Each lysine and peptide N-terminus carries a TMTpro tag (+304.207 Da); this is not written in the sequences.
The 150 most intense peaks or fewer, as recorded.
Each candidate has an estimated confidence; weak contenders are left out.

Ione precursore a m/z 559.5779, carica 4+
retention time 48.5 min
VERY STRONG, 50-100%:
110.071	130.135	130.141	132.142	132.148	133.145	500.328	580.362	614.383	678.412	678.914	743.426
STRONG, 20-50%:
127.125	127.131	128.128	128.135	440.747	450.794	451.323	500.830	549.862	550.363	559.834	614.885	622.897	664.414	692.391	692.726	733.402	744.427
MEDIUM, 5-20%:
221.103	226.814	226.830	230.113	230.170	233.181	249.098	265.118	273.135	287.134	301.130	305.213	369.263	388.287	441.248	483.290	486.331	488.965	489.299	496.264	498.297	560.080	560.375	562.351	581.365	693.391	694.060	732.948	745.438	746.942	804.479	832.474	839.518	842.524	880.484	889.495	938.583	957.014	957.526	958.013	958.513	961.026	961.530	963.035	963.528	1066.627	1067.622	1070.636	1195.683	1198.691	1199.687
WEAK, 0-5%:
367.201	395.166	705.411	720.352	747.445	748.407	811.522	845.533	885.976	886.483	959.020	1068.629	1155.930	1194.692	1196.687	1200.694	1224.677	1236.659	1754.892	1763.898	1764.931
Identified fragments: y1+ +K = 451.323, y2+ +E = 580.362, y3+ +Y = 743.426, y4+ +H = 880.484, y4++ = 440.747, y7+ +VEQ = 1236.659, b1++ +K = 369.263, b2++ +Y = 450.794, b3++ +V = 500.328, b4++ +V = 549.862, b5++ +E = 614.383, b6++ +Q = 678.412, b7++ +H = 746.942, b7+++ = 498.297, y2-H2O+ = 562.351, y5-NH3++ = 496.264, int(HY-CO) = 273.135, int(HY) = 301.130, int(EQH) = 395.166, immonium H = 110.071, whole tag = 305.213, tag reporter = 127.125, tag reporter = 127.131, tag reporter = 128.128, tag reporter = 128.135, tag reporter = 130.135, tag reporter = 130.141, tag reporter = 132.142, tag reporter = 132.148, tag reporter = 133.145, y4++ iso1 = 441.248, b3++ iso1 = 500.830, b4++ iso1 = 550.363, y2+ iso1 = 581.365, b5++ iso1 = 614.885, b6++ iso1 = 678.914, y3+ iso1 = 744.427, b7++ iso1 = 747.445
Best hit: KYVVEQHYEK, secure
Modifications: only the fixed ones
Molecular formula: C85[13C]21H166N18[15N]6O27
Theoretical neutral mass: 2234.2881 Da
Explained intensity: 71%
Protein match: Biopterin-dependent aromatic amino acid hydroxylase family profile domain-containing protein (Bd3537, Q6MHK4)
Residues: 12-21
Species: Bdellovibrio bacteriovorus
Stretches of unproven order: none

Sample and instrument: Sample origin: Bdellovibrio bacteriovorus HD100. Conditions of this sample: strain: HD100 and K-12 MG1655; material: cell pellet; genotype: wild type; medium: Ca/HEPES buffer. The digest was prepared with trypsin. Spectrometer: Orbitrap Fusion Lumos.